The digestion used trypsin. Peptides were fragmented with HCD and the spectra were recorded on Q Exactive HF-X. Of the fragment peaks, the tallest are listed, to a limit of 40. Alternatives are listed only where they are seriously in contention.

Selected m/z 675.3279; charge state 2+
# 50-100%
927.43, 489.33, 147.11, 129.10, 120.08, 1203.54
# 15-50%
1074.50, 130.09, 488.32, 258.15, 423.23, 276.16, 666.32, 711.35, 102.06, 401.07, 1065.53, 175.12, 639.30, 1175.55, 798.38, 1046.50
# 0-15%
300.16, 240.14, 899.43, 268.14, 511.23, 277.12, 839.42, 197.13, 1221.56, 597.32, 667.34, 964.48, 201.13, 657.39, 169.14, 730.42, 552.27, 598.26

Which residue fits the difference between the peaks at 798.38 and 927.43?
The interval measures 129.05 and matches glutamate (E), residue mass 129.04.

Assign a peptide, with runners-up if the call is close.
[Gln->pyro-Glu]-QRNESLSEFEK (99%)

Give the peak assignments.
  927.43 b8
  147.11 y1
  129.10 y1-H2O
  120.08 Imm-F
  1203.54 b10
  1074.50 b9
  130.09 y1-NH3
  258.15 y2-H2O
  423.23 y3
  276.16 y2
  666.32 prec-H2O 2+
  711.35 b6
  102.06 Imm-E
  639.30 y5
  1175.55 a10
  798.38 b7
  1046.50 a9
  899.43 a8
  268.14 b2
  511.23 b4
  277.12 EF internal
  839.42 y7
  201.13 SL internal
  552.27 y4
  598.26 b5

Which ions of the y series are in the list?
y1, y2, y3, y4, y5 and y7.